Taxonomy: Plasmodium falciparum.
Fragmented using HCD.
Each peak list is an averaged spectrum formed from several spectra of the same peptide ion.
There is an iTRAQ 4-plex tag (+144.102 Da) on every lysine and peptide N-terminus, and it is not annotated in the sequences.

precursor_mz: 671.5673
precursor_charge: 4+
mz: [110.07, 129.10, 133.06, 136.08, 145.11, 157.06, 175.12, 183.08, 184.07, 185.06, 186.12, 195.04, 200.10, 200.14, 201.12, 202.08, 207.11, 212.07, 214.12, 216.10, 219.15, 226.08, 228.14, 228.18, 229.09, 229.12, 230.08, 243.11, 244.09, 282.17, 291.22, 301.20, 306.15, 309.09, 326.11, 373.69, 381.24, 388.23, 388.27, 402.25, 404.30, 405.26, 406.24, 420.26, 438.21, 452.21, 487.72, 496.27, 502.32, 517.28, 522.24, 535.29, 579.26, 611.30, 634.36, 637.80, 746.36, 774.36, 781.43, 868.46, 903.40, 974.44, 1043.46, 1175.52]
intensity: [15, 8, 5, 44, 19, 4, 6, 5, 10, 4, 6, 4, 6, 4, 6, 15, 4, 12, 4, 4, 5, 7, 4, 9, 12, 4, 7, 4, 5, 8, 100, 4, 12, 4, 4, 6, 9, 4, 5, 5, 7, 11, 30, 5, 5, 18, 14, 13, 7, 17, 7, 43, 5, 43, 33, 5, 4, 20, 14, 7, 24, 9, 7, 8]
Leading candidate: HVDDYEASNVAQNNNSFVEDK - 99%
Mods: only the fixed ones
Molecular formula: C108[13C]6H171N31[15N]2O42
Calculated monoisotopic mass: 2682.2401 Da
Explained intensity: 79%
Stretches of unproven order: S8-N9, A11-N15
Marked peaks: imm. H at 110.07, imm. Y at 136.08, cleaved tag at 145.11, internal SN-H2O at 184.07, internal NV-CO at 186.12, internal AQ at 200.10, internal VE-CO at 201.12, internal SN at 202.08, internal NV at 214.12, internal NN at 229.09, internal VE at 229.12, internal QN at 243.11, b1+ at 282.17, y1+ at 291.22, b4++ at 306.15, b2+ at 381.24, y2-H2O+ at 388.23, y2+ at 406.24, b6++ at 452.21, b7++ at 487.72, b3+ at 496.27, y3-H2O+ at 517.28, b8-H2O++ at 522.24, y3+ at 535.29, b9-H2O++ at 579.26, b4+ at 611.30, y4+ at 634.36, b10++ at 637.80, y12-NH3++ at 746.36, b5+ at 774.36, y5+ at 781.43, y6+ at 868.46, b6+ at 903.40, b7+ at 974.44, b8-H2O+ at 1043.46, b9+ at 1175.52